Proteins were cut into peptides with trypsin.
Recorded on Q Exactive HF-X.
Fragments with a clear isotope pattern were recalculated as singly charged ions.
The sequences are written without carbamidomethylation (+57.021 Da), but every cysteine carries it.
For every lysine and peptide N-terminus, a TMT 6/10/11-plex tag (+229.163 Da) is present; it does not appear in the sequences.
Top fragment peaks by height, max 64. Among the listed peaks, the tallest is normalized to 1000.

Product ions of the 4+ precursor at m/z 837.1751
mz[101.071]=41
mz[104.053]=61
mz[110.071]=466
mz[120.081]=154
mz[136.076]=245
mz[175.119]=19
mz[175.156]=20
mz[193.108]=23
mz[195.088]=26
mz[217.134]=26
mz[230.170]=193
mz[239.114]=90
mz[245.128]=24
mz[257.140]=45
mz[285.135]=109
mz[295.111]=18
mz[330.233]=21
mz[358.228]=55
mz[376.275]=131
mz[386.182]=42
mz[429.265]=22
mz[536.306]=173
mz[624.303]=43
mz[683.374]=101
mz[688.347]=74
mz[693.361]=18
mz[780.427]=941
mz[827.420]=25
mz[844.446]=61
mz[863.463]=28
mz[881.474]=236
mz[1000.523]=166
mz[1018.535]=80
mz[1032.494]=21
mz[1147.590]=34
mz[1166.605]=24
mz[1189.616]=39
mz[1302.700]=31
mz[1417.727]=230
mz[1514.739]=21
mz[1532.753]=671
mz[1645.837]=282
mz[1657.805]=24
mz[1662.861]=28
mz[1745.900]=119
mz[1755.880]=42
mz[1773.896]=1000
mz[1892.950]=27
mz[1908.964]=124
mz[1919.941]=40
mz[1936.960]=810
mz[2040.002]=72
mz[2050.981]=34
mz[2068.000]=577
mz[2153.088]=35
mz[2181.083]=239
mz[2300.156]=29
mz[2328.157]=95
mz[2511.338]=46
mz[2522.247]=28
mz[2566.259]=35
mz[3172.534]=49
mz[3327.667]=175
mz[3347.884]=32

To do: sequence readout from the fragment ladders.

Precursor at m/z 837.1751 and 4+, hence neutral mass 3344.671 Da.

Stepping through the y ions from the C-terminus, beginning from water plus a proton (19.018):
y1 376.275: +357.257 = K(+229.16)
y2 536.306: +160.031 = C(+57.02)
y3 683.374: +147.068 = F
y4 780.427: +97.053 = P
y5 881.474: +101.047 = T
y6 1018.535: +137.061 = H
Last y ion to MH+: 2327.14 = a stretch that the mass alone does not identify

From the N-terminus, the b series, with one proton (1.007) as its origin:
b1 358.228: +357.221 = Q with the terminal +229.16
b2 429.265: +71.037 = A
b ion 688.347: +259.082 = a gap that fits C(+57.02) + V, or M + Q (order open)
b ion 844.446: +156.099 = R
b ion 1189.616: +345.170 = a stretch that the mass alone does not identify
b ion 1302.700: +113.084 = L/I
b ion 1417.727: +115.027 = D
b ion 1532.753: +115.026 = D
b ion 1645.837: +113.084 = L/I
b ion 1773.896: +128.059 = Q
b ion 1936.960: +163.064 = Y
b ion 2068.000: +131.040 = M
b ion 2181.083: +113.083 = L/I
b ion 2328.157: +147.074 = F
b ion 2566.259: +238.102 = a gap that fits H + T (order open)

So far the sequence reads QA{259.082}R{345.170}LDDLQYMLFHTPFCK, with masses in place of the unread parts. Mass does not tell L from I, so L stands for either.

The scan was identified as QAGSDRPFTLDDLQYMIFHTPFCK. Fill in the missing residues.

259.082: GSD, 259.080 by calculation
345.170: PFT, 345.169 by calculation
The peptide's calculated mass is 3344.673 Da.

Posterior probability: 99%
Interpreted peaks:
Q immonium	101.071
M immonium	104.053
H immonium	110.071
F immonium	120.081
Y immonium	136.076
int(PF-CO)	217.134
tag ion	230.170
int(HT)	239.114
int(PF)	245.128
int(FH-CO)	257.140
int(FH)	285.135
int(YM)	295.111
a1	330.233
b1	358.228
y1	376.275
int(FHT)	386.182
b2	429.265
y2	536.306
y3	683.374
b5	688.347
y4	780.427
b6-NH3	827.420
b6	844.446
y5-H2O	863.463
y5	881.474
y6-H2O	1000.523
y6	1018.535
y7-H2O	1147.590
b9	1189.616
b10	1302.700
b11	1417.727
b12-H2O	1514.739
b12	1532.753
b13	1645.837
a14	1745.900
b14-H2O	1755.880
b14	1773.896
a15	1908.964
b15-NH3	1919.941
b15	1936.960
a16	2040.002
b16-NH3	2050.981
b16	2068.000
a17	2153.088
b17	2181.083
a18	2300.156
b18	2328.157
b20	2566.259